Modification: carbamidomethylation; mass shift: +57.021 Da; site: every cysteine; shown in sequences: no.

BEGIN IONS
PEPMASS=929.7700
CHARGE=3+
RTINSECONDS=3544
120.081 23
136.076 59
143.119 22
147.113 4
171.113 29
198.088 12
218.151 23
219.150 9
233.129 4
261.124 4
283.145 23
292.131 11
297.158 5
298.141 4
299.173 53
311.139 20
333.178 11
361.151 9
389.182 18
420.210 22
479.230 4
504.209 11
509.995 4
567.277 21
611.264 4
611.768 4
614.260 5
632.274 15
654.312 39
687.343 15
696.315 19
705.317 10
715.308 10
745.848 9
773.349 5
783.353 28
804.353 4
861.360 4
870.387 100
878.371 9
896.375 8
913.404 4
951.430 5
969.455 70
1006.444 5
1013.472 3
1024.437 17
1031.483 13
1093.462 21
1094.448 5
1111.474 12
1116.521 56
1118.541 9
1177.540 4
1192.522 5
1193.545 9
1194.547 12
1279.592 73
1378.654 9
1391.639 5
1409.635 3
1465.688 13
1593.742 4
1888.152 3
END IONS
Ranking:
1. AVQPYQDQTYQSVYFVSESFSDAK	0.99
Mods: none
Molecular formula: C126H179N29O43
Monoisotopic mass: 2786.2712 Da
Mass error: +6.1 ppm
Explained intensity: 76%
Backbone bonds with an ion: 18 of 23
Observed mass: 2786.288 Da
Residues whose order the peaks leave open: A1-V2, P4-Q6, D7-T9
Peak assignments: y1+ (147.113) | y2+ (218.151) | y3+ (333.178) | y4+ (420.210) | y5+ (567.277) | y6+ (654.312) | y7+ (783.353) | y8+ (870.387) | y9+ (969.455) | y10+ (1116.521) | y11+ (1279.592) | y12+ (1378.654) | y13+ (1465.688) | y14+ (1593.742) | b2+ (171.113) | b3+ (299.173) | b6+ (687.343) | b9+ (1031.483) | b10+ (1194.547) | b12+ (1409.635) | b8-NH3+ (913.404) | b9-H2O+ (1013.472) | b12-H2O+ (1391.639) | a2+ (143.119) | int. PY-CO (233.129) | int. PY (261.124) | int. YF-CO (283.145) | int. YQ (292.131) | int. YF (311.139) | int. QPY (389.182) | int. PYQD (504.209) | immonium F (120.081) | immonium Y (136.076)

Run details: The sample derives from Homo sapiens. The fragments were produced by HCD.